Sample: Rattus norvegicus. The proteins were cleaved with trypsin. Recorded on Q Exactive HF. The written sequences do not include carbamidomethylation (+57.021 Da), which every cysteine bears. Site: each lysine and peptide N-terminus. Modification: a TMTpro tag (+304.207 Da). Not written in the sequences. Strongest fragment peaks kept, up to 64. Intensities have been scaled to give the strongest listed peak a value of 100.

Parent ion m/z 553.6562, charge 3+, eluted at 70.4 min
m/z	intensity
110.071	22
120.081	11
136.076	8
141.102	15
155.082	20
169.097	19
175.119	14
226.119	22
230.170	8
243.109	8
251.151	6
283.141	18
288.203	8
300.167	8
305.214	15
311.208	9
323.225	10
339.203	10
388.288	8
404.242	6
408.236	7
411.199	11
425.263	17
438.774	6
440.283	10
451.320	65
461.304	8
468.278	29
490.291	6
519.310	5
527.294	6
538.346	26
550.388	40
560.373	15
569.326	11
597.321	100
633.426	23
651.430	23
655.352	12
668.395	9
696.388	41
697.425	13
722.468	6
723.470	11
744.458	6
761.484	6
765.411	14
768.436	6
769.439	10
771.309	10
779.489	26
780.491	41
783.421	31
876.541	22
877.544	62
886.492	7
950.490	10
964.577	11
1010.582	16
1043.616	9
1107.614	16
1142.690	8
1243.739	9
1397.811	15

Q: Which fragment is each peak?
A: 110.071: imm H; 136.076: imm Y; 175.119: y1; 226.119: int. PGA; 288.203: y2; 305.214: tag ion; 339.203: int. PGAL; 408.236: y3-17; 425.263: y3; 438.774: y8^2+; 440.283: a1; 468.278: b1; 538.346: y4; 569.326: a2; 597.321: b2; 651.430: y5; 668.395: a3; 696.388: b3; 722.468: y6; 765.411: b4-18; 779.489: y7; 783.421: b4; 876.541: y8

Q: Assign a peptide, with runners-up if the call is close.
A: YEVSPGALLHLR
Probability correct: 0.99